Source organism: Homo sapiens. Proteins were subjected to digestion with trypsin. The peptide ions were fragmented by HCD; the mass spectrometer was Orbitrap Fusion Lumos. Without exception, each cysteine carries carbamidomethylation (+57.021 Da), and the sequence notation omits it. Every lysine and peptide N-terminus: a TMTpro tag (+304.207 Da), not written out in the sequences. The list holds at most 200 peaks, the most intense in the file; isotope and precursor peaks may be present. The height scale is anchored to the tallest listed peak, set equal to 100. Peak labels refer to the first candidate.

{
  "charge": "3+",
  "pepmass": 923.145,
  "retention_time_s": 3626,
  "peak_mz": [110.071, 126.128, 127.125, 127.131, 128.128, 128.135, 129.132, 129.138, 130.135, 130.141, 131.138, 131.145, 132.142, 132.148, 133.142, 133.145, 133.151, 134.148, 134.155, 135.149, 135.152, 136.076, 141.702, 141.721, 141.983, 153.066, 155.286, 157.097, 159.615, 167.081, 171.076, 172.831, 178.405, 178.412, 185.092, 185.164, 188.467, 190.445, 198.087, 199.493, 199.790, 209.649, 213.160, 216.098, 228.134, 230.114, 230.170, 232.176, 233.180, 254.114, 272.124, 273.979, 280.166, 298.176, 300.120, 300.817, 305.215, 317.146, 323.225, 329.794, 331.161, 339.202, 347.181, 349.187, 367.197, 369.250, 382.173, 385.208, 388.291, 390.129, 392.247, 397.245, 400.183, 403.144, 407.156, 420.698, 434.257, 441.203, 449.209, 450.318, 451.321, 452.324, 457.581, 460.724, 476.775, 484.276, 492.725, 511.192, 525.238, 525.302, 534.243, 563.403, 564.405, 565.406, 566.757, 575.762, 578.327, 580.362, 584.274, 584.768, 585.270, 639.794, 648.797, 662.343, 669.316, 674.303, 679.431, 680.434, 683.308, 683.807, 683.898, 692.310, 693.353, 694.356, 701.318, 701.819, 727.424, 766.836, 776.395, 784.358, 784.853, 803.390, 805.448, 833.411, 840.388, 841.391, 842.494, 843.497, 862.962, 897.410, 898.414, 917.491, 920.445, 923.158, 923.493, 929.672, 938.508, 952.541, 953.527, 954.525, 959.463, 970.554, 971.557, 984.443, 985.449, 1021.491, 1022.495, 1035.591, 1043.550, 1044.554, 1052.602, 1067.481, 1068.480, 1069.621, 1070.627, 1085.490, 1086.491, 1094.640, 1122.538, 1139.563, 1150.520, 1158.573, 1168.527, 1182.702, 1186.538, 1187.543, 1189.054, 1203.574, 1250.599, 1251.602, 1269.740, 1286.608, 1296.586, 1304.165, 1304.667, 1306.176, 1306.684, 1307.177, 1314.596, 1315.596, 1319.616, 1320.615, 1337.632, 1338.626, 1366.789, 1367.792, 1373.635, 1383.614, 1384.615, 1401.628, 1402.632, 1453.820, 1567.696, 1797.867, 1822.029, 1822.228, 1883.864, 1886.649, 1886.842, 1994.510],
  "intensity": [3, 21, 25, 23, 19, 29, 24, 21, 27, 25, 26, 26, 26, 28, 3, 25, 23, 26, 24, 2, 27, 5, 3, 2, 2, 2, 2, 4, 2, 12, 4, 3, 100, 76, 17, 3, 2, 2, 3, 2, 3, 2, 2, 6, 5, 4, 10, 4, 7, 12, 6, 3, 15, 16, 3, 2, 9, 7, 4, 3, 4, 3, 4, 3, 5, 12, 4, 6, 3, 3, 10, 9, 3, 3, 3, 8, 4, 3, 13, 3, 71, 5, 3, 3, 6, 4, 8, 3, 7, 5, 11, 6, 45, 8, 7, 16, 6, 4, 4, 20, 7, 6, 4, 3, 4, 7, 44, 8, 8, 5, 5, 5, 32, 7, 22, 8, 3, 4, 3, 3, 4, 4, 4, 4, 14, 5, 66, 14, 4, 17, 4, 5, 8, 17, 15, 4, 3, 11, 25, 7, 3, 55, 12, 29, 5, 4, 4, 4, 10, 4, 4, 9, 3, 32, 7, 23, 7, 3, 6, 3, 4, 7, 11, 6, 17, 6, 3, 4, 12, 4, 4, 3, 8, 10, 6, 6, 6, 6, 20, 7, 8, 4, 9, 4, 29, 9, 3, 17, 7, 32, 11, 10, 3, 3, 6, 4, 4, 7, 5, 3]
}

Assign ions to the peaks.
126.128 -> reporter | 127.125 -> reporter | 127.131 -> reporter | 128.128 -> reporter | 128.135 -> reporter | 129.132 -> reporter | 129.138 -> reporter | 130.135 -> reporter | 130.141 -> reporter | 131.138 -> reporter | 131.145 -> reporter | 132.142 -> reporter | 132.148 -> reporter | 133.142 -> reporter | 133.145 -> reporter | 133.151 -> reporter | 134.148 -> reporter | 134.155 -> reporter | 135.149 -> reporter | 135.152 -> reporter | 136.076 -> Y immonium | 157.097 -> internal SP-28 | 167.081 -> internal SP-18 | 185.092 -> internal SP | 185.164 -> internal LV-28 | 198.087 -> internal QS-18 | 213.160 -> internal LV | 216.098 -> internal QS | 228.134 -> internal VQ | 230.114 -> internal TQ | 254.114 -> internal SPS-18 | 272.124 -> internal SPS | 280.166 -> internal PSL-18 | 298.176 -> internal PSL | 305.215 -> cleaved tag | 317.146 -> internal TQS | 331.161 -> internal TTQ | 385.208 -> internal SPSL | 392.247 -> b1 | 397.245 -> internal PSLV | 400.183 -> internal QSPS | 407.156 -> internal QYD | 451.321 -> y1 | 452.324 -> y1 M+1 | 476.775 -> y5-18(2+) | 525.302 -> internal PSLVQ | 564.405 -> y2 | 565.406 -> y2 M+1 | 578.327 -> b2 | 679.431 -> y3 | 680.434 -> y3 M+1 | 683.898 -> y9(2+) | 693.353 -> b3 | 694.356 -> b3 M+1 | 776.395 -> b4-64 | 833.411 -> b5-64 | 840.388 -> b4 | 841.391 -> b4 M+1 | 842.494 -> y4 | 843.497 -> y4 M+1 | 897.410 -> b5 | 898.414 -> b5 M+1 | 920.445 -> b6-64 | 952.541 -> y5-18 | 953.527 -> y5-17 | 954.525 -> y5-17 M+1 | 970.554 -> y5 | 971.557 -> y5 M+1 | 984.443 -> b6 | 985.449 -> b6 M+1 | 1021.491 -> b7-64 | 1022.495 -> b7-64 M+1 | 1052.602 -> y6-17 | 1067.481 -> b7-18 | 1068.480 -> b7-18 M+1 | 1069.621 -> y6 | 1070.627 -> y6 M+1 | 1085.490 -> b7 | 1086.491 -> b7 M+1 | 1122.538 -> b8-64 | 1168.527 -> b8-18 | 1182.702 -> y7 | 1186.538 -> b8 | 1187.543 -> b8 M+1 | 1250.599 -> b9-64 | 1251.602 -> b9-64 M+1 | 1269.740 -> y8 | 1286.608 -> a9 | 1296.586 -> b9-18 | 1314.596 -> b9 | 1315.596 -> b9 M+1 | 1337.632 -> b10-64 | 1338.626 -> b10-64 M+1 | 1366.789 -> y9 | 1367.792 -> y9 M+1 | 1373.635 -> a10 | 1383.614 -> b10-18 | 1384.615 -> b10-18 M+1 | 1401.628 -> b10 | 1402.632 -> b10 M+1 | 1453.820 -> y10 | 1567.696 -> b12-18 | 1797.867 -> b14

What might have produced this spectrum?
SWDM[+15.9949]GSTTQSPSLVQYDLK
Estimated confidence: 99%

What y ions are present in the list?
y1, y2, y3, y4, y5, y6, y7, y8, y9 and y10.

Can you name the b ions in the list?
b1, b2, b3, b4, b5, b6, b7, b8, b9, b10 and b14.

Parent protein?
Ubiquitin-associated protein 2-like (UBAP2L, Q14157), residues 389 to 407.